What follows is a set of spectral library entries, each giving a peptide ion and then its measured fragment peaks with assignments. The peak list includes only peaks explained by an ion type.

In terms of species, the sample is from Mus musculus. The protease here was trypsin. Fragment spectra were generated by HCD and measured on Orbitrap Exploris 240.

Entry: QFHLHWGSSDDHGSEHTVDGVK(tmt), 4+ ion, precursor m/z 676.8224
> 110.071 [100.0%] [immonium H]
> 120.081 [3.7%] [immonium F]
> 159.091 [17.4%] [immonium W]
> 173.128 [9.7%] [internal-TV-CO]
> 201.123 [3.7%] [internal-TV]
> 223.155 [8.5%] [internal-HL-CO]
> 230.170 [14.6%] [tag ion]
> 248.139 [5.8%] [a2]
> 251.150 [12.9%] [internal-HL]
> 258.123 [6.9%] [b2-H2O]
> 285.134 [2.8%] [internal-FH]
> 296.150 [5.9%] [internal-HW-CO]
> 324.145 [5.8%] [internal-HW]
> 376.275 [38.0%] [y1]
> 395.182 [8.7%] [b3-H2O]
> 396.166 [17.8%] [b3-NH3]
> 411.162 [3.3%] [internal-HGSE]
> 413.193 [10.6%] [b3]
> 475.344 [8.0%] [y2]
> 483.782 [3.3%] [y7-H2O 2+]
> 508.266 [4.9%] [b4-H2O]
> 509.248 [6.9%] [b4-NH3]
> 532.365 [50.5%] [y3]
> 620.330 [3.2%] [y10-H2O 2+]
> 629.334 [3.0%] [y10 2+]
> 645.322 [4.8%] [b5-H2O]
> 646.307 [8.0%] [b5-NH3]
> 647.392 [56.4%] [y4]
> 663.334 [2.9%] [b5]
> 688.861 [3.0%] [y11-H2O 2+]
> 697.864 [4.5%] [y11 2+]
> 746.460 [19.8%] [y5]
> 847.507 [10.2%] [y6]
> 851.853 [3.2%] [b15-H2O 2+]
> 852.347 [8.3%] [b15-NH3 2+]
> 919.428 [3.1%] [y16-H2O 2+]
> 928.433 [3.9%] [y16 2+]
> 984.566 [3.0%] [y7]
> 1021.475 [3.1%] [y17 2+]
> 1293.530 [5.0%] [b11-NH3]
Posterior probability: 99%

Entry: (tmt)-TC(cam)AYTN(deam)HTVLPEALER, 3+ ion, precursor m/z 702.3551
> 110.071 [100.0%] [immonium H]
> 133.043 [6.8%] [immonium C(cam)]
> 136.075 [33.1%] [immonium Y]
> 158.092 [6.2%] [y1-NH3]
> 175.119 [35.9%] [y1]
> 227.102 [7.9%] [internal-PE]
> 230.169 [63.9%] [tag ion]
> 239.113 [8.1%] [internal-HT]
> 298.139 [11.5%] [internal-PEA]
> 411.223 [6.5%] [internal-LPEA]
> 488.282 [21.7%] [y4]
> 491.248 [14.8%] [b2]
> 530.738 [17.8%] [b7-H2O 2+]
> 534.291 [10.3%] [a3]
> 539.744 [40.4%] [b7 2+]
> 562.285 [33.0%] [b3]
> 573.815 [6.2%] [y10-H2O 2+]
> 581.263 [41.0%] [b8-H2O 2+]
> 590.268 [15.2%] [b8 2+]
> 630.797 [7.5%] [b9-H2O 2+]
> 696.338 [44.0%] [b10 2+]
> 714.376 [92.3%] [y6]
> 725.347 [35.7%] [b4]
> 826.396 [28.5%] [b5]
> 827.460 [38.4%] [y7]
> 926.529 [37.8%] [y8]
> 941.422 [55.5%] [b6]
> 1027.576 [47.8%] [y9]
Posterior probability: 99%